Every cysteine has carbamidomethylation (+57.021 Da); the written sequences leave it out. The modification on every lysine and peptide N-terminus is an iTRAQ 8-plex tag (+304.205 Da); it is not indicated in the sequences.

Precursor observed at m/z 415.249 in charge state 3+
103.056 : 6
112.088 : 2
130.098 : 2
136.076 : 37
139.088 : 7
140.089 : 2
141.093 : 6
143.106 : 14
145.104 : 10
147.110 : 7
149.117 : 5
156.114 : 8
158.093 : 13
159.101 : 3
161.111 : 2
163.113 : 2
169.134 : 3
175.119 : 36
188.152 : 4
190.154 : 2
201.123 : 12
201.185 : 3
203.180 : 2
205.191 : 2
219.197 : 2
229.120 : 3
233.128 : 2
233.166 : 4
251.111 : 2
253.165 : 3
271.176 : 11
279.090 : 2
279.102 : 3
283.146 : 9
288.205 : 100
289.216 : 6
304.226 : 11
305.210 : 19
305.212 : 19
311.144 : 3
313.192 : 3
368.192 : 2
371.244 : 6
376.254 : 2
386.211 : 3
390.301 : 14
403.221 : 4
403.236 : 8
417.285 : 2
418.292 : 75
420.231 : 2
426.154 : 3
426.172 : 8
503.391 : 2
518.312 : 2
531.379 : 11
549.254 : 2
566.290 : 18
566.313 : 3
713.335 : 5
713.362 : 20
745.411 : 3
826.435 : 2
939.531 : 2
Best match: LIFYDLR
Confidence: 85%
Close rivals: LLFYDIR 10%
Leucine and isoleucine cannot be told apart here.
Mods: only the fixed ones
Backbone bonds with an ion: 6 of 6
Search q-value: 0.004
Observed mass: 1242.725 Da
Marked peaks for the first candidate:
mz,ion
288.205,y2
418.292,b1
136.076,imm(Y)
175.119,y1
713.362,y5
305.212,tag ion
566.290,y4
390.301,a1
158.093,y1-NH3
201.123,DL-CO internal
271.176,y2-NH3
531.379,b2
403.236,y3
386.211,y3-NH3
229.120,DL internal
503.391,a2
112.088,imm(R-NH3)
826.435,y6

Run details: Source organism: Felis catus. The sample: time: 7 days post-infection. Proteins were digested with trypsin. Instrument of acquisition: TripleTOF 5600.